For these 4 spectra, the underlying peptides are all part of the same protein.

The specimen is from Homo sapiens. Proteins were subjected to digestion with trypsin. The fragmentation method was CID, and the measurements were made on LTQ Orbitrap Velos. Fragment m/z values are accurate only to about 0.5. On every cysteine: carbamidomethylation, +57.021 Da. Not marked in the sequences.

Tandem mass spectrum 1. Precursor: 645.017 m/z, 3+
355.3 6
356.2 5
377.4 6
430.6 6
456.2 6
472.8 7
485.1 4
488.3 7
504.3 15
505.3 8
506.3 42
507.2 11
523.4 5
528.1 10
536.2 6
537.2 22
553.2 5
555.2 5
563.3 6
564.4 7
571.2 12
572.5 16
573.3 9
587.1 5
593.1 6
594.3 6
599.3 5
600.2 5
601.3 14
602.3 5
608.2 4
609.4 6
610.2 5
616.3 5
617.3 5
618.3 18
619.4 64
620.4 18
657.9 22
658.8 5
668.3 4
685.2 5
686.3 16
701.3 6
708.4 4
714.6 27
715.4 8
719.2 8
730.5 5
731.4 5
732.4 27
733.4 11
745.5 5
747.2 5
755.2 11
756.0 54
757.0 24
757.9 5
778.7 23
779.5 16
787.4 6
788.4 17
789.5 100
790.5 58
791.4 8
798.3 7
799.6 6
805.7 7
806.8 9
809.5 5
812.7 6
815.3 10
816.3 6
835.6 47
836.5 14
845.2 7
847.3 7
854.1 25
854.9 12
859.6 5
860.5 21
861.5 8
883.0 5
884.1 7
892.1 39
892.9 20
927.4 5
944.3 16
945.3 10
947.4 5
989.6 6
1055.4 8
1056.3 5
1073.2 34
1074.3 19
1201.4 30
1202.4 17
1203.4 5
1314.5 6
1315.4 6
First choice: LLQTDDEEEAGLLELLK(+4.03)
Assignment confidence: 0.99
Peak assignments: 506.3 is y4 | 619.4 is y5 | 732.4 is y6 | 789.5 is y7 | 860.5 is y8 | 989.6 is y9 | 854.1 is y15++ | 355.3 is b3 | 456.2 is b4 | 571.2 is b5 | 686.3 is b6 | 815.3 is b7 | 944.3 is b8 | 537.2 is b9++ | 1201.4 is b11 | 601.3 is b11++ | 1314.5 is b12 | 657.9 is b12++ | 714.6 is b13++ | 835.6 is b15++ | 892.1 is b16++ | 488.3 is y4-H2O | 553.2 is b5-H2O | 668.3 is b6-H2O | 798.3 is b7-NH3 | 1055.4 is b9-H2O | 528.1 is b9-H2O++ | 507.2 is y4 M+1 | 620.4 is y5 M+1 | 733.4 is y6 M+1 | 790.5 is y7 M+1 | 816.3 is b7 M+1 | 861.5 is y8 M+1 | 945.3 is b8 M+1 | 1056.3 is b9-H2O M+1 | 1202.4 is b11 M+1 | 1315.4 is b12 M+1

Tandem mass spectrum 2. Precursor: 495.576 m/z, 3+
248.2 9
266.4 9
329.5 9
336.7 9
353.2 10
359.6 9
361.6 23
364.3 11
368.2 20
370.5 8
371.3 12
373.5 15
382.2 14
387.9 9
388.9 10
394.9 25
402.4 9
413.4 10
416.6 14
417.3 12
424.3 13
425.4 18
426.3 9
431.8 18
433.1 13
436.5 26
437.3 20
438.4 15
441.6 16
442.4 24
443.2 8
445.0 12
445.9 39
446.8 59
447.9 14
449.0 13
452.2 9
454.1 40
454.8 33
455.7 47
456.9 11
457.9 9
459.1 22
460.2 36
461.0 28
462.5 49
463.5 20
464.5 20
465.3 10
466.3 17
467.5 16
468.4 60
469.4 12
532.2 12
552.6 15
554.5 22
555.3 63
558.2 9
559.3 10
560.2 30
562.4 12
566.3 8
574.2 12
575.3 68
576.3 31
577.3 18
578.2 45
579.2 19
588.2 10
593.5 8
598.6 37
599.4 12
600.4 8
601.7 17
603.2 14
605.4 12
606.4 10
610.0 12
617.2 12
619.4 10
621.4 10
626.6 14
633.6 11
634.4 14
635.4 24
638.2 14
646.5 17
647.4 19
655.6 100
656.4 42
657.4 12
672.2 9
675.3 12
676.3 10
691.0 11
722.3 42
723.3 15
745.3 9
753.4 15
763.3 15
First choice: EHDPVGQM(+15.99)VNNPK(+4.03)
Assignment confidence: 0.99
Peak assignments: 248.2 is y2 | 575.3 is y5 | 722.3 is y6 | 454.1 is y8++ | 578.2 is b5 | 763.3 is b7 | 455.7 is b8++ | 562.4 is b10++ | 619.4 is b11++ | 560.2 is b5-H2O | 382.2 is b3 or b7++ | 576.3 is y5 M+1 | 579.2 is b5 M+1 | 723.3 is y6 M+1

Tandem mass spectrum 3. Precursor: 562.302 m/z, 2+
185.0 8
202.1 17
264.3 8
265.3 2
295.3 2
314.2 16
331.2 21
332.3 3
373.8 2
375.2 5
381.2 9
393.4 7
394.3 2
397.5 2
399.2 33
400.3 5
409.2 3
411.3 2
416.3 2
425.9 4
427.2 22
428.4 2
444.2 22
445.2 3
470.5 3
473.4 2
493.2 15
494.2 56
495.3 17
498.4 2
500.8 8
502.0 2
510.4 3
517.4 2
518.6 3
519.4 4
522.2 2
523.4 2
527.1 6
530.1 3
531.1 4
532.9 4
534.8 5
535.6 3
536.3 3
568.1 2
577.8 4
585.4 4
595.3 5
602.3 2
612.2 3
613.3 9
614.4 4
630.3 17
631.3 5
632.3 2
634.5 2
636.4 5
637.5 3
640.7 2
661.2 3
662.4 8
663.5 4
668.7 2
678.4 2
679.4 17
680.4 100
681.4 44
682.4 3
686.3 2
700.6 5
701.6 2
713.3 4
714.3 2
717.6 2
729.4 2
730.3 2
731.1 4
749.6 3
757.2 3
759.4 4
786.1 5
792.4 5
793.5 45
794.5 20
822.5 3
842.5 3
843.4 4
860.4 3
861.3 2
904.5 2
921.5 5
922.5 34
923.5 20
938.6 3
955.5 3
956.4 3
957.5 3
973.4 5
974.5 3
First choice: SNELWTEIK(+4.03)
Assignment confidence: 0.99
Peak assignments: 264.3 is y2 | 494.2 is y4 | 680.4 is y5 | 793.5 is y6 | 922.5 is y7 | 202.1 is b2 | 331.2 is b3 | 444.2 is b4 | 630.3 is b5 | 860.4 is b7 | 973.4 is b8 | 375.2 is y3-H2O | 662.4 is y5-H2O | 904.5 is y7-H2O | 185.0 is b2-NH3 | 314.2 is b3-NH3 | 427.2 is b4-NH3 | 613.3 is b5-NH3 | 713.3 is b6-H2O | 843.4 is b7-NH3 | 955.5 is b8-H2O | 428.4 is b4-NH3 M+1 | 445.2 is b4 M+1 | 495.3 is y4 M+1 | 614.4 is b5-NH3 M+1 | 631.3 is b5 M+1 | 663.5 is y5-H2O M+1 | 681.4 is y5 M+1 | 794.5 is y6 M+1 | 861.3 is b7 M+1 | 923.5 is y7 M+1 | 974.5 is b8 M+1

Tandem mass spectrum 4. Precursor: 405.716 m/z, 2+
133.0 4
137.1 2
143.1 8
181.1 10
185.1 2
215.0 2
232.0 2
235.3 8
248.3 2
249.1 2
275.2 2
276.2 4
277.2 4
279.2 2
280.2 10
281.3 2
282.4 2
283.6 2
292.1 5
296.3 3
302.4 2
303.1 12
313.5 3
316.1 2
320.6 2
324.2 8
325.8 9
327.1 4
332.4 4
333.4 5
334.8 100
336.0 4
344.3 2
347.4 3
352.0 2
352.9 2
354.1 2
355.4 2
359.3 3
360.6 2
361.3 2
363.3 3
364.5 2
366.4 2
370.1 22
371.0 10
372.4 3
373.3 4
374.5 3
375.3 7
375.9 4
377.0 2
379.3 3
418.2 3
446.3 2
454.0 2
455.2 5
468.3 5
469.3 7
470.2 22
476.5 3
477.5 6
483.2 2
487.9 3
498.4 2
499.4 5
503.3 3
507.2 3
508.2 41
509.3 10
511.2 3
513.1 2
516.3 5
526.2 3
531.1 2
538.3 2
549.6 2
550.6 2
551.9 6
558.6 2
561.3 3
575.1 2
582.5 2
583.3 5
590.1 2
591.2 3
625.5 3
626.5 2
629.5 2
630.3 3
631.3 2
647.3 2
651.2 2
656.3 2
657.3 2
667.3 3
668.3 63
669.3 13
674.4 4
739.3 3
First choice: AACDLVR(+6.02)
Assignment confidence: 0.99
Peak assignments: 181.1 is y1 | 280.2 is y2 | 508.2 is y4 | 668.3 is y5 | 334.8 is y5++ | 739.3 is y6 | 370.1 is y6++ | 143.1 is b2 | 303.1 is b3 | 418.2 is b4 | 531.1 is b5 | 630.3 is b6 | 375.3 is y3-H2O | 325.8 is y5-H2O++ | 275.2 is a3 | 509.3 is y4 M+1 | 669.3 is y5 M+1

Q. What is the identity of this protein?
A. Exportin-2 (CSE1L, P55060).

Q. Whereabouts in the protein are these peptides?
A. SNELWTEIK (166-174), LLQTDDEEEAGLLELLK (252-268), AACDLVR (385-391), EHDPVGQMVNNPK (913-925).

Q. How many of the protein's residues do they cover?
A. Coverage = 46/971 residues = 5%.